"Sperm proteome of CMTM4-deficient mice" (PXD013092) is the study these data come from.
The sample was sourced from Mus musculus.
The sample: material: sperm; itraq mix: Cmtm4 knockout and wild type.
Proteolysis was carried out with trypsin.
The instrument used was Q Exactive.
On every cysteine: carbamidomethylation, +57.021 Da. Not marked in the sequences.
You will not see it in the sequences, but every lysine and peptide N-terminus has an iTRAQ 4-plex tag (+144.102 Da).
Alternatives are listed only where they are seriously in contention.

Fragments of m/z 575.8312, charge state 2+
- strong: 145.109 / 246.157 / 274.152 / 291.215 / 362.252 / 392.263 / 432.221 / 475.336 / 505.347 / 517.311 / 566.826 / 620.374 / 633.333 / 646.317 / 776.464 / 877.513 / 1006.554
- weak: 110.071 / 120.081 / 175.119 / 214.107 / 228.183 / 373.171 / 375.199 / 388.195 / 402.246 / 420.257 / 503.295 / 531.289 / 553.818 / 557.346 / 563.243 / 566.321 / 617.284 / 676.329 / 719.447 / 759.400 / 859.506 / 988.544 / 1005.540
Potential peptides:
  ETGVDLTK: very high, 99%
PTMs: only the fixed ones; Theoretical neutral mass: 1149.6485 Da; Share of listed intensity explained: 65%; Protein: Stress-70 protein, mitochondrial (Hspa9, P38647); Protein positions: 293-300; Species: Mus musculus; Precursor neutral mass: 1149.648 Da; Stretches of unproven order: none
Peak identities: y1 291.215; y3 505.347; b5 646.317; y2 392.263; y7 877.513; whole tag 145.109; b1 274.152; y4 620.374; a1 246.157; b3 432.221; y6 776.464; p-18^2 566.826; b4 531.289; a4 503.295; b2 375.199; b6 759.400; y5 719.447; y7-18 859.506; TGVD internal 373.171